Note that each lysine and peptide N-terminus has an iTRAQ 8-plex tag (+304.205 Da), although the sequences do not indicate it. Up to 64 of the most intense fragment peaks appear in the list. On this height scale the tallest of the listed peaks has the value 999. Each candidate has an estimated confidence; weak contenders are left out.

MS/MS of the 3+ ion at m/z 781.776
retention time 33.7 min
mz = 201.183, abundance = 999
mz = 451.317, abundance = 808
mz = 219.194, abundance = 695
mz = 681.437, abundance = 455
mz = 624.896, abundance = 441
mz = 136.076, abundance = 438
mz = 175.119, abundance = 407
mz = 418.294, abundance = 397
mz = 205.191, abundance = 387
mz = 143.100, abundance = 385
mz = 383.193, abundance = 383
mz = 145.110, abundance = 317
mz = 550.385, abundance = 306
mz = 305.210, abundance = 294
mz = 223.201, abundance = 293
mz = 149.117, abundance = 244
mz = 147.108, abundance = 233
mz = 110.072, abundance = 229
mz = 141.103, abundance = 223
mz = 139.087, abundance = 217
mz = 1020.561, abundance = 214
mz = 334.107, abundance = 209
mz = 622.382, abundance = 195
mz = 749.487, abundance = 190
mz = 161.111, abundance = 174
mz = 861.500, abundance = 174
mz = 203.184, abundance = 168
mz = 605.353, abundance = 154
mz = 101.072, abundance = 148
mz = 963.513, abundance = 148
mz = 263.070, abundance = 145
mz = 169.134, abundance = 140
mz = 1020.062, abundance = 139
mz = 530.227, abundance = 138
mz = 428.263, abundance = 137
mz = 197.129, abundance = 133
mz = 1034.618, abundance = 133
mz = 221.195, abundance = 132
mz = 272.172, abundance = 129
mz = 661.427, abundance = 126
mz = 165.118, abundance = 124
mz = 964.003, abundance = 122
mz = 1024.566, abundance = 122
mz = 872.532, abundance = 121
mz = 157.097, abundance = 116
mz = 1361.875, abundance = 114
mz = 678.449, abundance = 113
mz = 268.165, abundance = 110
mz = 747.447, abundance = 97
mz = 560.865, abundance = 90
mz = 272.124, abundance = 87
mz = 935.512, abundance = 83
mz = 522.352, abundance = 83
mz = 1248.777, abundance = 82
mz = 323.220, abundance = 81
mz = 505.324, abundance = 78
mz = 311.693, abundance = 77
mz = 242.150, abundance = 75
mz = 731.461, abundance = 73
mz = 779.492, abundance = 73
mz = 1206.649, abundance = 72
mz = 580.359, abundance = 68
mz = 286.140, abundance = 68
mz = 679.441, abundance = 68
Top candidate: LSLENYLSALQANPPRPR
Probability: 0.99
Molecular formula: C97[13C]7H171N30[15N]O30
Monoisotopic mass: 2342.3013 Da
Bond coverage: 10 of 17
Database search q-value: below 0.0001
Observed mass: 2342.306 Da
Peak identities: immonium Y 136.076 | y1 175.119 | b1 418.294 | intact tag 305.210 | y5 622.382 | b5 861.500 | y5-NH3 605.353 | immonium Q 101.072 | y17^2 963.513 | y2 272.172 | b6 1024.566 | b4 747.447 | y8 935.512 | b2 505.324 | y5^2 311.693 | y11 1206.649

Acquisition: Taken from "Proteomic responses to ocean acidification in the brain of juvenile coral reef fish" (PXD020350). The sample analysed here came from Acanthochromis polyacanthus. The study examines how elevated CO2 (short-term, long-term developmental and inter-generational exposure) affects the brain proteome of 5-week-old juvenile spiny damselfish whose parents were either behaviourally sensitive or tolerant to elevated CO2. Pools of three brains per treatment and parental phenotype were labelled with iTRAQ 8-plex, giving two experiments (two family lines) each mixing four CO2 treatments for two parental phenotypes. Conditions of this sample: material: whole brain; time: juvenile, 5 weeks old; extract: protein, tryptic peptides, SCX fractionated; mixed channels: control and elevated CO2 (short-term, long-term, inter-generational) for sensitive and tolerant parental phenotypes. Enzyme: trypsin. The instrument was Q Exactive HF.